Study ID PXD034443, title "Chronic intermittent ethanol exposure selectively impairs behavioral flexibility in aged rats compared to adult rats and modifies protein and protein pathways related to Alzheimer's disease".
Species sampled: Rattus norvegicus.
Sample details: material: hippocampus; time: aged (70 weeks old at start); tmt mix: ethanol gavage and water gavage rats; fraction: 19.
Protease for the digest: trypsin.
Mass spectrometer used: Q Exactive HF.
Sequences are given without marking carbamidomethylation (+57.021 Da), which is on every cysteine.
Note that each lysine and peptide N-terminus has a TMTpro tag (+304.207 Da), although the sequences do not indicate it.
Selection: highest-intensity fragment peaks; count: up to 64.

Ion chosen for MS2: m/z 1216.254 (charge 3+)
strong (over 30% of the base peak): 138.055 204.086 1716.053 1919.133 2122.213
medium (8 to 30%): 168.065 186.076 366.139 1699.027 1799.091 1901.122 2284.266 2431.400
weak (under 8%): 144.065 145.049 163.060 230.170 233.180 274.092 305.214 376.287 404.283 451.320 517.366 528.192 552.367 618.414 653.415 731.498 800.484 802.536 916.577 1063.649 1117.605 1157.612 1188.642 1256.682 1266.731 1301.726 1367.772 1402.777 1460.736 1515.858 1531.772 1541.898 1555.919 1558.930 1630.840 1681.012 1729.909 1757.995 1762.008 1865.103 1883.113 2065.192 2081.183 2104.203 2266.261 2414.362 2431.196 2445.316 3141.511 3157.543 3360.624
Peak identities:
138.055	HexNAc fragment
144.065	HexNAc fragment
168.065	HexNAc-2H2O
186.076	HexNAc-H2O
204.086	HexNAc
305.214	whole tag
366.139	HexHexNAc
376.287	a1
404.283	b1
451.320	y1
517.366	b2
528.192	Hex2HexNAc
552.367	y2
618.414	b3
653.415	y3
731.498	b4
800.484	y4
802.536	b5
916.577	b6
1063.649	b7
1716.053	Y0
1919.133	Y1
2065.192	Y1+Fuc
2122.213	Y2
2284.266	Y3
Possible identities:
1. VLTLAN[+1930.6923]FTTK 90%
Molecular formula: C141[13C]14H258N18[15N]4O75; Calculated mass: 3645.7402 Da; Share of listed intensity explained: 76%; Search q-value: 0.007